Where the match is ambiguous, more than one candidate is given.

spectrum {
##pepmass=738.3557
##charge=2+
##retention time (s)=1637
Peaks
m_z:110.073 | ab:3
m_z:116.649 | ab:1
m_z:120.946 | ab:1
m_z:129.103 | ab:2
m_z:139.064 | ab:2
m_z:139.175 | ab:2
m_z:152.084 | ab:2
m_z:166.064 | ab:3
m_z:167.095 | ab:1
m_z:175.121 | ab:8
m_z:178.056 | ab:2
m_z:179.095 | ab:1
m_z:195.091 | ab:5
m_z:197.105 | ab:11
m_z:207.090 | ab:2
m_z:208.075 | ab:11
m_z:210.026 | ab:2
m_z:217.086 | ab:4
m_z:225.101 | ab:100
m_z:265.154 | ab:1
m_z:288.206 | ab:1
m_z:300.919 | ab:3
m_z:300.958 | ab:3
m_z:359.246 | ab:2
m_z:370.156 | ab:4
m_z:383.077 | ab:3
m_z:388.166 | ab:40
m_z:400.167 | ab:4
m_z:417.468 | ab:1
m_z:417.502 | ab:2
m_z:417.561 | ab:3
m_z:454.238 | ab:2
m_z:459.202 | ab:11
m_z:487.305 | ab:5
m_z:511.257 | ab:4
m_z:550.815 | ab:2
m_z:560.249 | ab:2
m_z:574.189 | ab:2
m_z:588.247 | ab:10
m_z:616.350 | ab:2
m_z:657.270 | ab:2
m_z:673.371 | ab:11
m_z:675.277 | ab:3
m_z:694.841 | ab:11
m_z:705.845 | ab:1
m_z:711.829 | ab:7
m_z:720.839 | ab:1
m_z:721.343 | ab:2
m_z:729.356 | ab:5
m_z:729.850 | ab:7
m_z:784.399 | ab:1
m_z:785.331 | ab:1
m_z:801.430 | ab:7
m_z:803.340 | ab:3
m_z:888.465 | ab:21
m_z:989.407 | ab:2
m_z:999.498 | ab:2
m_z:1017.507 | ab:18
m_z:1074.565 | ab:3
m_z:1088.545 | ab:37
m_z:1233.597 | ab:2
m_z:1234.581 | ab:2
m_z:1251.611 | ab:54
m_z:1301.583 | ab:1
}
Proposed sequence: SHYAESQGEQALR [99%]
PTMs: none
Formula: C61H94N20O23
Monoisotopic mass: 1474.6801 Da
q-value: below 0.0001
Stretches of unproven order: none
Fragment assignments: immonium H at 110.073 | y1 at 175.121 | a2 at 197.105 | b2-H2O at 207.090 | ES internal at 217.086 | b2 at 225.101 | y2 at 288.206 | y3 at 359.246 | b3-H2O at 370.156 | b3 at 388.166 | b4 at 459.202 | y4 at 487.305 | a5 at 560.249 | b5 at 588.247 | y5 at 616.350 | b6-H2O at 657.270 | y6 at 673.371 | b6 at 675.277 | y12++ at 694.841 | prec-H2O++ at 729.356 | y7-NH3 at 784.399 | b7-H2O at 785.331 | y7 at 801.430 | b7 at 803.340 | y8 at 888.465 | b9 at 989.407 | y9-H2O at 999.498 | y9 at 1017.507 | y10 at 1088.545 | y11-H2O at 1233.597 | y11-NH3 at 1234.581 | y11 at 1251.611 | b12 at 1301.583

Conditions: Sample conditions: material: bacterial cells; medium: meat simulation medium; time: exponential growth phase. Proteins were digested with trypsin. The fragmentation method was HCD, and the measurements were made on Q Exactive HF-X.